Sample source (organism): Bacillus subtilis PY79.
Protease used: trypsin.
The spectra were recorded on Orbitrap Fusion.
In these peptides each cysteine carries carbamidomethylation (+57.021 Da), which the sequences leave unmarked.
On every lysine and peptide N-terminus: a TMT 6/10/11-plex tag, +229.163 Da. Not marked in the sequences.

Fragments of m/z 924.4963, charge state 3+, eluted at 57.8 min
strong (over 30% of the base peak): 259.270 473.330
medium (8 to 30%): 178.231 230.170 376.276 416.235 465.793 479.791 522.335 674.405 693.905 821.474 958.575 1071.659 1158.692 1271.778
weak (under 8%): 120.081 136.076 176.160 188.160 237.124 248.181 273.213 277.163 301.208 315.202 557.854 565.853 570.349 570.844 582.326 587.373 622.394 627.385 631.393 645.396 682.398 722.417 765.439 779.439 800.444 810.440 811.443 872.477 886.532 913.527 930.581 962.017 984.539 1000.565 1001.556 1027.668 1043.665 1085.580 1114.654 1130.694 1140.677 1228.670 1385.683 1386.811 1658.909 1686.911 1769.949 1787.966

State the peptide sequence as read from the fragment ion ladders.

Charge 3+ and m/z 924.4963 put the neutral mass of the precursor at 2770.467 Da.

We read the y series from the C-terminus, starting from water plus a proton (19.018):
y1 376.276: +357.258 = K(+229.16)
y2 473.330: +97.054 = P
y3 587.373: +114.043 = N
y4 674.405: +87.032 = S
y5 821.474: +147.069 = F
y6 984.539: +163.065 = Y
y7 1085.580: +101.041 = T
y ion 1385.683: +300.103 = possibly H + Y, or N + W
Remaining mass between the last y ion and MH+: 1385.79 = a gap, left open

b ions, from the N-terminus, starting at a proton (1.007):
b1 301.208: +300.201 = A with the terminal +229.16
b2 416.235: +115.027 = D
b ion 958.575: +542.340 = a gap, left open
b ion 1071.659: +113.084 = L/I
b ion 1158.692: +87.033 = S
b ion 1271.778: +113.086 = L/I
b ion 1386.811: +115.033 = tentatively D
b ion 1686.911: +300.100 = a gap, left open
b ion 1787.966: +101.055 = T

So far the sequence reads AD[542.340 Da]LSL[115.033 Da][300.100 Da]TYFSNPK, with masses in place of the unread parts. Leu and Ile weigh the same, so both are written L.

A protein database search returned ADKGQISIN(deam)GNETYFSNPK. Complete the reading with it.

542.340 Da is K(tmt)GQ, whose residues add up to 542.338.
115.033 Da is N(deam), whose residues add up to 115.027.
300.100 Da is GNE, whose residues add up to 300.107.
Its calculated mass is 2770.475 Da, and the precursor gives 2770.467.

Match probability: 99%
Fragment matches: 376.276 [y1], 473.330 [y2], 587.373 [y3], 674.405 [y4], 821.474 [y5], 984.539 [y6], 1085.580 [y7], 1385.683 [y10], 301.208 [b1], 416.235 [b2], 958.575 [b5], 479.791 [b5^2+], 1071.659 [b6], 1158.692 [b7], 1271.778 [b8], 1386.811 [b9], 693.905 [b9^2+], 722.417 [b10^2+], 779.439 [b11^2+], 1686.911 [b12], 1787.966 [b13], 570.349 [y3-NH3], 1140.677 [b7-H2O], 570.844 [b7-H2O^2+], 627.385 [b8-H2O^2+], 1769.949 [b13-H2O], 273.213 [a1], 930.581 [a5], 1043.665 [a6], 1130.694 [a7], 1658.909 [a12], 120.081 [immonium F], 136.076 [immonium Y], 230.170 [cleaved tag]